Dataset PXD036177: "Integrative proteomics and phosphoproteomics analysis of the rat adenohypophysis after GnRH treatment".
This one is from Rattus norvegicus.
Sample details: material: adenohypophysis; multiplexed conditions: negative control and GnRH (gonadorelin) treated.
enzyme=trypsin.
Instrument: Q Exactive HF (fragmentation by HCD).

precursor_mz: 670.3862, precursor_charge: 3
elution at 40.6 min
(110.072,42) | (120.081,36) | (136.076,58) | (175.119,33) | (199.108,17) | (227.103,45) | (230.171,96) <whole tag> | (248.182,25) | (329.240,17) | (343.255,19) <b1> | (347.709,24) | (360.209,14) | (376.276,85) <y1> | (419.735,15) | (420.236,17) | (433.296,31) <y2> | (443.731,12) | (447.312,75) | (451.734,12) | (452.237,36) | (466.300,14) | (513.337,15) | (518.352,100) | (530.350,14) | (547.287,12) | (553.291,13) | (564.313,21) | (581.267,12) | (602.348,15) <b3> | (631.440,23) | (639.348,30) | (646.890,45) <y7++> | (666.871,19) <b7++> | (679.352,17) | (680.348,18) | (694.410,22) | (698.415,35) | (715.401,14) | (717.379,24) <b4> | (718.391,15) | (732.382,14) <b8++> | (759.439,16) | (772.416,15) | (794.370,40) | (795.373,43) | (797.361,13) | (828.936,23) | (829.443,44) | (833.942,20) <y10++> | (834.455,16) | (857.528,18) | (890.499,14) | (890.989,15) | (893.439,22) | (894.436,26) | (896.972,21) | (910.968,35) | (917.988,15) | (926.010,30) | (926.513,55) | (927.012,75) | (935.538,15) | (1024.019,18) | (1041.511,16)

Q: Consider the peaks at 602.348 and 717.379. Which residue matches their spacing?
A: A difference of 115.031 is observed; it matches aspartate (D), residue mass 115.027.

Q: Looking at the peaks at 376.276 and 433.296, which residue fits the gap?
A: Gap 57.020: glycine (G), residue mass 57.021.

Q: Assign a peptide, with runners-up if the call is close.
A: (+229.16)-LMQDK(+229.16)EEMIGK(+229.16)
Probability: 0.99

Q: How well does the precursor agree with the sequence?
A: A theoretical m/z of 670.3841 puts the error at +3.1 ppm.

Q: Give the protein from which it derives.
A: PRKC apoptosis WT1 regulator protein (Pawr, Q62627), residues 284 to 294.